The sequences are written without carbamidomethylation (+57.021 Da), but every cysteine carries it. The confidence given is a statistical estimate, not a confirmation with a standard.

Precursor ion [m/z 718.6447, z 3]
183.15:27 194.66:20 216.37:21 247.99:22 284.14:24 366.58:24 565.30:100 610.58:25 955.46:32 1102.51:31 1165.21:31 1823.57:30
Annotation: y5 (565.30); y8 (955.46); y9 (1102.51)
Candidate sequences:
* DDDEFLSETFFQDPASYK (uncertain)

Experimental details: The sample comes from Flavobacterium johnsoniae. The study asks which PorP/SprF-like shuttle proteins recognize Type B C-terminal domains (CTDs) of type IX secretion substrates in Flavobacterium johnsoniae. Strains producing sfGFP fused to various CTDs, or periplasmic sfGFP as a control, were cross-linked and anti-GFP pull-downs were analysed by label-free quantitative proteomics, with three biological replicates each injected three times. Sample details: strain: CJ1827 (streptomycin-resistant derivative of ATCC 17061); material: cell lysate; medium: Casitone Yeast Extract (CYE); extract: anti-GFP co-immunoprecipitation after DSSO cross-linking. Protein cleavage by trypsin. Instrument = Q Exactive Plus. Fragments with a clear isotope pattern were recalculated as singly charged ions.